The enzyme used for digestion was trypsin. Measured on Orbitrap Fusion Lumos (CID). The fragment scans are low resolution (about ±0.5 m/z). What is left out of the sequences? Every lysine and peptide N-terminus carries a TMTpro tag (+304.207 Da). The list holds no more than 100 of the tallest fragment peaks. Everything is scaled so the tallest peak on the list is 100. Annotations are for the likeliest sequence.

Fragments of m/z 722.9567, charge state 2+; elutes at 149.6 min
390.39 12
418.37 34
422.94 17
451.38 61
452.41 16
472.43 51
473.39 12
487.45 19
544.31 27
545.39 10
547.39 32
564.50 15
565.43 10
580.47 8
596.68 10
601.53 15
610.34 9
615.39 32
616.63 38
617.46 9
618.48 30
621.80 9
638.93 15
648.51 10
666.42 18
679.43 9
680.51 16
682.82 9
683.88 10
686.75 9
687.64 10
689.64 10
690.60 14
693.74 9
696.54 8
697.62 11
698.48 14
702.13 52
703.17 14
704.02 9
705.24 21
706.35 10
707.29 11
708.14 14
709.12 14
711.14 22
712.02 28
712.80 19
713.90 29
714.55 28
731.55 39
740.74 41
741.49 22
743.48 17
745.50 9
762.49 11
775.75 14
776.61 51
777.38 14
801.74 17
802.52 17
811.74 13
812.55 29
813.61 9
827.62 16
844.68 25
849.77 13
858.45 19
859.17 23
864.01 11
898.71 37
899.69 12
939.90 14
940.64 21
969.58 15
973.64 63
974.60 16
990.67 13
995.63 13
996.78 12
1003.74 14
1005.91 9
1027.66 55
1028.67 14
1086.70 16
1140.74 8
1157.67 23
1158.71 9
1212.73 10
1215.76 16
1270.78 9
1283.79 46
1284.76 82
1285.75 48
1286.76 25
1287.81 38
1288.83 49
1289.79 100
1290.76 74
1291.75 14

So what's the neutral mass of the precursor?
Taking the proton mass 1.00728 off the m/z and then multiplying by 2 gives 1443.899 Da.

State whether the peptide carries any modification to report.
Negative.

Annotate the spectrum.
* 472.43 = y4+
* 601.53 = y5+
* 714.55 = y6+
* 827.62 = y7+
* 898.71 = y8+
* 1027.66 = y9+
* 418.37 = b1+
* 547.39 = b2+
* 618.48 = b3+
* 731.55 = b4+
* 844.68 = b5+
* 973.64 = b6+
* 1086.70 = b7+
* 1270.78 = b9+
* 696.54 = y6-H2O+
* 390.39 = a1+
* 473.39 = y4+ M+1
* 899.69 = y8+ M+1
* 974.60 = b6+ M+1
* 1028.67 = y9+ M+1

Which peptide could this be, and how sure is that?
LEALLELALR, probability 99%

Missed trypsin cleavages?
No site was missed.

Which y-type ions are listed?
y4, y5, y6, y7, y8 and y9.

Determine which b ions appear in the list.
b1, b2, b3, b4, b5, b6, b7 and b9.